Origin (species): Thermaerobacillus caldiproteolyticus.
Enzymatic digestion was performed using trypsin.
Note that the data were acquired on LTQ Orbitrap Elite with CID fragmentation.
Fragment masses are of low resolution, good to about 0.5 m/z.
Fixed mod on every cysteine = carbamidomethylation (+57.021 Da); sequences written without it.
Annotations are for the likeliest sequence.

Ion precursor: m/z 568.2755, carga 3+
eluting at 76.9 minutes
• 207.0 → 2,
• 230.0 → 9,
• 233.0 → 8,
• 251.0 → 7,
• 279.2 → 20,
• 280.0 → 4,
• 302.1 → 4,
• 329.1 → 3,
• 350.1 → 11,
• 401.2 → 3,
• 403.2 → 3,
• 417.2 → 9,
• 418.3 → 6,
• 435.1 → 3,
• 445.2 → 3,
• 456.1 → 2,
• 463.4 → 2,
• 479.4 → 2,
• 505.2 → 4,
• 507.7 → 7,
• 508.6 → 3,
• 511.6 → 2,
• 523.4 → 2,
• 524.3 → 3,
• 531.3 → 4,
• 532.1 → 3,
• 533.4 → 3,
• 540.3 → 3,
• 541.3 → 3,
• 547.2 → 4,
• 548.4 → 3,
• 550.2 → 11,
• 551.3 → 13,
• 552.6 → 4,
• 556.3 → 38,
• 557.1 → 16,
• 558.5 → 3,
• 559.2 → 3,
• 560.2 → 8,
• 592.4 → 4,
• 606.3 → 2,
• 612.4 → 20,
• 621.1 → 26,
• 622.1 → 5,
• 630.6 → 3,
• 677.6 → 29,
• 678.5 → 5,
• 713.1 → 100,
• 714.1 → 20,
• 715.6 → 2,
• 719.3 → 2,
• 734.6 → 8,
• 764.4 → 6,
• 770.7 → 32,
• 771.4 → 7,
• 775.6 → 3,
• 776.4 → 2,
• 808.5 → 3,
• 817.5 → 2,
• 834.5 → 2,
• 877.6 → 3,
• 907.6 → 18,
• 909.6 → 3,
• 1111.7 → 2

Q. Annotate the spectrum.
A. 279.2 = b2 | 350.1 = b3 | 463.4 = b4 | 531.3 = y4-NH3 | 556.3 = y9^2 | 592.4 = b5 | 621.1 = y10^2 | 677.6 = y11^2 or y5 | 713.1 = y12^2 | 764.4 = y6 | 770.7 = y13^2 | 877.6 = y7 | 1111.7 = y9

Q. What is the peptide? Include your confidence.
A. YDALEPHISEEIMR 0.99

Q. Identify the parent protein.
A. superoxide dismutase (HNR31_000047, A0A7W0BX79), residues 96 to 109.

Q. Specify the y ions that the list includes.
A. y6, y7, y9, y10, y12 and y13.